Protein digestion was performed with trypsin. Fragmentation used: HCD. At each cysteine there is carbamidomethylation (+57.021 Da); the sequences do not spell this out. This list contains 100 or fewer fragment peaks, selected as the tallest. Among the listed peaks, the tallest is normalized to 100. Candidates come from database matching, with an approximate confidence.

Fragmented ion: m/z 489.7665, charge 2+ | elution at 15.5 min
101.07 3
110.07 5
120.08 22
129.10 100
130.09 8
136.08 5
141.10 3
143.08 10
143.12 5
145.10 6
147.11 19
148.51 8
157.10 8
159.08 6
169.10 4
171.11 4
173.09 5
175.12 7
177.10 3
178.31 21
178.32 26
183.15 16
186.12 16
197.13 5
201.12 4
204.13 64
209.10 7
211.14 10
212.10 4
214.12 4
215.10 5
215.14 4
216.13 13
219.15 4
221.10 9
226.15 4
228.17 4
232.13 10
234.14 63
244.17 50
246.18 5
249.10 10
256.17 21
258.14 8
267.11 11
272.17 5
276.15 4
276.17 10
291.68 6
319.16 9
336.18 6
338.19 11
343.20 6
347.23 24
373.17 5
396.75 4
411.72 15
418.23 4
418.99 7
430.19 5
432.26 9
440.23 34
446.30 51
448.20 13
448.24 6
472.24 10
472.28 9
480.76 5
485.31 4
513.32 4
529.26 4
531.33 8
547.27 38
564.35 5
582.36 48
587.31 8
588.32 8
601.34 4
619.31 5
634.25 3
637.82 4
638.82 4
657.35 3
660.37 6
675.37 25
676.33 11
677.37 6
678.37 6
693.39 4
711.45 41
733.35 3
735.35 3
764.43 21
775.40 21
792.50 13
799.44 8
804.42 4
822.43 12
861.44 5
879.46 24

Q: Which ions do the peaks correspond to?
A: [(120.08, "imm F"), (129.10, "a2"), (130.09, "y1-NH3"), (147.11, "y1"), (157.10, "b2"), (186.12, "y2-H2O"), (204.13, "y2"), (276.17, "a3"), (319.16, "y3"), (338.19, "y6²⁺"), (411.72, "y7²⁺"), (430.19, "y4-H2O"), (432.26, "b4"), (440.23, "y8²⁺"), (448.20, "y4"), (472.24, "int. KVED"), (480.76, "precursor-H2O²⁺"), (513.32, "b5-H2O"), (529.26, "y5-H2O"), (531.33, "b5"), (547.27, "y5"), (657.35, "y6-H2O"), (660.37, "b6"), (675.37, "y6"), (775.40, "b7"), (804.42, "y7-H2O"), (822.43, "y7"), (861.44, "y8-H2O"), (879.46, "y8")]

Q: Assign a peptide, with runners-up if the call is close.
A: VGFKVEDGK
Match probability: 99%

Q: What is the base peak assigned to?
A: The ion a2 accounts for m/z 129.10: the first 2 residues (VG), charge 1+, minus CO.

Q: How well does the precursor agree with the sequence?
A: Referenced to the computed m/z of 489.7664, the error is +0.3 ppm.

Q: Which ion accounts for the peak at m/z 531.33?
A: The m/z 531.33 peak is b5, meaning the first 5 residues (VGFKV), charge 1+.